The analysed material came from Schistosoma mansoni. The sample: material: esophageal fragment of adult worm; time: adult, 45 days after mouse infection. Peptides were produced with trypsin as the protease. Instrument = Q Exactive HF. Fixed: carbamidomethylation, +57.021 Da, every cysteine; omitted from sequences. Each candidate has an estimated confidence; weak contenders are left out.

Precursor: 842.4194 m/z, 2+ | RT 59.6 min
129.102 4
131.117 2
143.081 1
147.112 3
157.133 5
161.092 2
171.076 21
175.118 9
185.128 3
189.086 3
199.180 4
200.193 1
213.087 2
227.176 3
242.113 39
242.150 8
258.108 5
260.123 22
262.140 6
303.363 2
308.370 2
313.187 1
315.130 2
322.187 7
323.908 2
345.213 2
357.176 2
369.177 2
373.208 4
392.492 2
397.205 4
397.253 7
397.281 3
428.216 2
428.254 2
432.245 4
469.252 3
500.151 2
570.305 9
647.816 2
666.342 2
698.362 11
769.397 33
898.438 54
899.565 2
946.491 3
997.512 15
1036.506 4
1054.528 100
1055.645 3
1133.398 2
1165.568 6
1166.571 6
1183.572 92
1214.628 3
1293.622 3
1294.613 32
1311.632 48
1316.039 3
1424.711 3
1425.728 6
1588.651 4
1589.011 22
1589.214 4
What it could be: {"TSALQEGVEAQTFFR": 0.99}
PTMs: none
Molecular formula: C74H114N20O25
Error: -1.3 ppm
Explained intensity: 83%
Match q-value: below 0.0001
Species: Schistosoma mansoni
Precursor neutral mass: 1682.824 Da
Peak assignments: 157.133 -> internal AL-CO, 161.092 -> a2, 171.076 -> b2-H2O, 175.118 -> y1, 185.128 -> internal AL, 189.086 -> b2, 242.113 -> b3-H2O, 242.150 -> internal LQ, 258.108 -> internal QE, 260.123 -> b3, 313.187 -> internal ALQ, 315.130 -> internal QEG, 322.187 -> y2, 345.213 -> a4, 357.176 -> internal GVEA, 373.208 -> b4, 428.216 -> internal LQEG, 469.252 -> y3, 570.305 -> y4, 698.362 -> y5, 769.397 -> y6, 898.438 -> y7, 997.512 -> y8, 1054.528 -> y9, 1165.568 -> y10-H2O, 1166.571 -> y10-H2O 13C, 1183.572 -> y10, 1293.622 -> y11-H2O, 1294.613 -> y11-NH3, 1311.632 -> y11, 1424.711 -> y12